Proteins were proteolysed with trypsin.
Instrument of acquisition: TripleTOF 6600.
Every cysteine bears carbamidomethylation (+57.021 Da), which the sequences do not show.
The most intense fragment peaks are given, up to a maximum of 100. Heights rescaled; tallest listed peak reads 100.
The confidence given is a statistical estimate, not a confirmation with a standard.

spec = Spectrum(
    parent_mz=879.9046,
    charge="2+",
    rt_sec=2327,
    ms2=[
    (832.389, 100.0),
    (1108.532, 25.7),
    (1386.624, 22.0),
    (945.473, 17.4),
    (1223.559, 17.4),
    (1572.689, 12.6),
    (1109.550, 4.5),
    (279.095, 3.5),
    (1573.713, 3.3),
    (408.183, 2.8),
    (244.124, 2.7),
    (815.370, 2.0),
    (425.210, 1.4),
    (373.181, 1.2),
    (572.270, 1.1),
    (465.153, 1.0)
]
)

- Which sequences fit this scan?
  1. SVGEYDYLPYFYSR [firm]

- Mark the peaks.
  [(425.210, "y3+"), (572.270, "y4+"), (832.389, "y6+"), (945.473, "y7+"), (1108.532, "y8+"), (1223.559, "y9+"), (1386.624, "y10+"), (1572.689, "y12+"), (244.124, "b3+"), (408.183, "y3-NH3+"), (815.370, "y6-NH3+"), (279.095, "int(YD)"), (465.153, "int(GEYD)"), (1109.550, "y8+ isotope"), (1573.713, "y12+ isotope")]

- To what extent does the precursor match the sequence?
  Expected m/z 879.9041; deviation +0.5 ppm.

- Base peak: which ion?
  Peak at m/z 832.389, assigned y6+: the last 6 residues (PYFYSR), charge 1+.

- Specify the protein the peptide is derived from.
  monodehydroascorbate reductase (NADH) (COLO4_29787, A0A1R3HD85), residues 337 to 350.

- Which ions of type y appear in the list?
  y3, y4, y6, y7, y8, y9, y10 and y12.